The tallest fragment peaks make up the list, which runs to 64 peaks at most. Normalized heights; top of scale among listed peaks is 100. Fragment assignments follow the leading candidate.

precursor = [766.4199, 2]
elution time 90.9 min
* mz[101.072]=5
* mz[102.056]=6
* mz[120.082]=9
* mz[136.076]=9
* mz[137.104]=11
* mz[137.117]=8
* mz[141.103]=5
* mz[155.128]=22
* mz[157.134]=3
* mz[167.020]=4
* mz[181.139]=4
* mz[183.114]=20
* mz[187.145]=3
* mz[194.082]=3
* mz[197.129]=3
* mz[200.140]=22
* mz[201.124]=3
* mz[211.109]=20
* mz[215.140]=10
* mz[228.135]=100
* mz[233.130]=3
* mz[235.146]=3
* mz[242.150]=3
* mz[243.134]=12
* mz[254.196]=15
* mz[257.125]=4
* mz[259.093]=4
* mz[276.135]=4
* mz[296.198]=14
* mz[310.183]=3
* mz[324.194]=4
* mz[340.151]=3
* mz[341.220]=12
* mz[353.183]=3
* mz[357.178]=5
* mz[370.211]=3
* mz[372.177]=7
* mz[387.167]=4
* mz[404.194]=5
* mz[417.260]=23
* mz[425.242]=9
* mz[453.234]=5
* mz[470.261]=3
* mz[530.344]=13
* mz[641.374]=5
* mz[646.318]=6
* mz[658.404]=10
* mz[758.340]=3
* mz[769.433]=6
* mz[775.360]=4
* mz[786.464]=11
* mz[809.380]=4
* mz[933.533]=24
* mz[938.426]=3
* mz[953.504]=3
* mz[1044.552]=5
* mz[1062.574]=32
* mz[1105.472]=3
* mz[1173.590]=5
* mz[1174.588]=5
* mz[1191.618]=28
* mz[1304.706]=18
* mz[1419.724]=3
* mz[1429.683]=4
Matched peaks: y1 +K(+8) 155.13, y2 +V 254.20, y3 +Y 417.26, y4 +L 530.34, y5 +Q 658.40, y6 +Q 786.46, y7 +F 933.53, y8 +E 1062.57, y9 +E 1191.62, y10 +L 1304.71, b2 +LN 228.14, b3 +L 341.22, b4 +E 470.26, y1-H2O 137.12, y5-NH3 641.37, y6-NH3 769.43, y9-NH3 1174.59, b2-NH3 211.11, b3-NH3 324.19, b4-NH3 453.23, a2 200.14, int(LE-CO) 215.14, int(QL) 242.15, int(LE) 243.13, int(QQ) 257.13, int(EE) 259.09, int(FQ) 276.14, int(NLE) 357.18, int(QQL) 370.21, int(LEE) 372.18, int(FQQ) 404.19, immonium Q 101.07, immonium E 102.06, immonium F 120.08, immonium Y 136.08
Putative peptide: LNLEEFQQLYVK(+8) (firm, 99%)
Modifications: a heavy SILAC label on K12
Share of listed intensity explained: 77%
Bonds covered: 10 of 11
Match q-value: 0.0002
Neutral mass: 1530.825 Da
Order taken from the database: L1-N2

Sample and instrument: Source organism: Homo sapiens. Sample details: strain: SNU-16; material: cells; health: stomach cancer; fraction: fraction 6. The protein sample was treated with trypsin for digestion. Spectra from Q Exactive, fragmentation method HCD.